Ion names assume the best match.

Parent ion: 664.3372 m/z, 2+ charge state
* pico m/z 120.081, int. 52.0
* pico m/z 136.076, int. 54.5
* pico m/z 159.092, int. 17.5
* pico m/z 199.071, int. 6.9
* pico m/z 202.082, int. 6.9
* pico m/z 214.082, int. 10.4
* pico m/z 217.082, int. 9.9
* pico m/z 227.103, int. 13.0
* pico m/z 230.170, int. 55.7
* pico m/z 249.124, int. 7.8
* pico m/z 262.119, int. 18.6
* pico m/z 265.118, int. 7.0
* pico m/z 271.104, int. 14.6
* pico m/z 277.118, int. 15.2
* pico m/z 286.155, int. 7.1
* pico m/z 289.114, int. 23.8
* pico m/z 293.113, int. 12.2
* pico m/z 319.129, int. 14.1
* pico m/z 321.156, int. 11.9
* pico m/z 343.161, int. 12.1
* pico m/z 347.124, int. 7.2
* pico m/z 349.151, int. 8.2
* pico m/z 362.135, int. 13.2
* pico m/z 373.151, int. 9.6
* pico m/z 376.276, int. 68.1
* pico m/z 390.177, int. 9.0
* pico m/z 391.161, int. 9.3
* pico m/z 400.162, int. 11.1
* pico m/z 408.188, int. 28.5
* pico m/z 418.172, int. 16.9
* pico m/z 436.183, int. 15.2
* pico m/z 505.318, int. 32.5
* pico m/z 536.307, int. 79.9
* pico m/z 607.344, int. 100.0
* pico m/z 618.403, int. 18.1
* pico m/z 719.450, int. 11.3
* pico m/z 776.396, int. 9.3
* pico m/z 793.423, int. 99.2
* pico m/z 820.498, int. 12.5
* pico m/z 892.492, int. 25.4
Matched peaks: y1 +K[+229.1629] at 376.276, y2 +C[+57.0215] at 536.307, y3 +A at 607.344, y4 +W at 793.423, y5 +V at 892.492, b4 at 289.114, b5 +F at 436.183, y4-17 at 776.396, b3-18 at 214.082, b4-18 at 271.104, b5-18 at 418.172, a5 at 408.188, internal SGG at 202.082, internal GGF at 262.119, internal VW at 286.155, internal SGGF at 349.151, imm. F at 120.081, imm. W at 159.092, tag ion at 230.170
Top hit: SSGGFVWAC[+57.0215]K[+229.1629] [secure, 99%]
Mods: carbamidomethylation on C9 and a TMT 6/10/11-plex tag on K10
Monoisotopic mass: 1326.6593 Da
Error: +0.4 ppm
Share of listed intensity explained: 69%
Bond coverage: 6 of 9
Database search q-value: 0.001
Order taken from the database: S1-G4

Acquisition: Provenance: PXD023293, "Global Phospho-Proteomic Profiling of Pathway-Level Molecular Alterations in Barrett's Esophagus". Species sampled: Homo sapiens. Experimental condition: material: esophageal biopsy; multiplexed: Barrett's esophagus, paired adjacent normal and non-Barrett's control biopsies. The protease here was trypsin. Data acquired on Q Exactive HF-X. Fragments with a clear isotope pattern were recalculated as singly charged ions.